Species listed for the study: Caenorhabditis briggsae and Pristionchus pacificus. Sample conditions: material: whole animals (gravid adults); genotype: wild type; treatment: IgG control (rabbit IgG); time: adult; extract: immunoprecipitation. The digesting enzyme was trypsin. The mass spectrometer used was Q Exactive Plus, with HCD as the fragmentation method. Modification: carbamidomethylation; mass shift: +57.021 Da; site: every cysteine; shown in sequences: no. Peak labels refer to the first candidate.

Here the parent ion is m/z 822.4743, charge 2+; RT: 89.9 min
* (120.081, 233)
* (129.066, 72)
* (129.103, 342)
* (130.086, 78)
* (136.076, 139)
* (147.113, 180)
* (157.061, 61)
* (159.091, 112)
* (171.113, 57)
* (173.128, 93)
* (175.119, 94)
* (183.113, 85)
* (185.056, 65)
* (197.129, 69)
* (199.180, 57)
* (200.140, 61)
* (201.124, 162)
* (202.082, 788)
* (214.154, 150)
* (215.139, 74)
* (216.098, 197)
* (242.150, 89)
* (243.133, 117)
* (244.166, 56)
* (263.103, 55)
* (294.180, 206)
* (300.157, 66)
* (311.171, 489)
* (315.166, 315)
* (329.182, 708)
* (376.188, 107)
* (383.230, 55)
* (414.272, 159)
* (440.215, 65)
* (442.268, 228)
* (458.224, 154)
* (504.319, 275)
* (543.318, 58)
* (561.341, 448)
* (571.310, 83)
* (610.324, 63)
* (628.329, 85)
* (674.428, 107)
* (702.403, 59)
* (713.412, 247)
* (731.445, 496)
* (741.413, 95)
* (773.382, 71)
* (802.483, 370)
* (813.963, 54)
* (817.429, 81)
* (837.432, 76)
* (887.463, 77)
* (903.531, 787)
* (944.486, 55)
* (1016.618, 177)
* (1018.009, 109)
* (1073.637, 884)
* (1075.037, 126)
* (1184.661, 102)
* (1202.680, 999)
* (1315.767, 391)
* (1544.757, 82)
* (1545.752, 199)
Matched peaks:
mz,ion
147.113,y1
294.180,y2
504.319,y4
561.341,y5
674.428,y6
731.445,y7
802.483,y8
903.531,y9
1016.618,y10
1073.637,y11
1202.680,y12
1315.767,y13
201.124,b2
329.182,b3
442.268,b4
571.310,b5
628.329,b6
741.413,b7
129.103,y1-H2O
130.086,y1-NH3
1184.661,y12-H2O
713.412,y14-H2O++
183.113,b2-H2O
311.171,b3-H2O
610.324,b6-H2O
173.128,a2
414.272,a4
543.318,a5
813.963,prec-NH3++
129.066,internal AG
171.113,internal GL
197.129,internal LT-H2O
214.154,internal QI-CO
215.139,internal LT
216.098,internal SQ
242.150,internal QI
243.133,internal IE
300.157,internal IEG
458.224,internal SQIE
120.081,immonium F
Potential peptides: {"LSQIEGLTAGLGPLFK": "99%"}
Modifications: none
Calculated mass: 1642.9294 Da
Error: +2.8 ppm
Share of listed intensity explained: 77%
Cleavages seen: 13 of 15
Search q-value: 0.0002
Protein match: Coatomer subunit gamma (WBGene00098418, A0A8R1Y8L6)
Observed mass: 1642.934 Da
Probably mixed in: SNIIFDVKPWDDTIDIAEIEK/3 at m/z 821.09, with b2 202.082, b3 315.166, y6 702.403, y7 817.429, y13 1544.757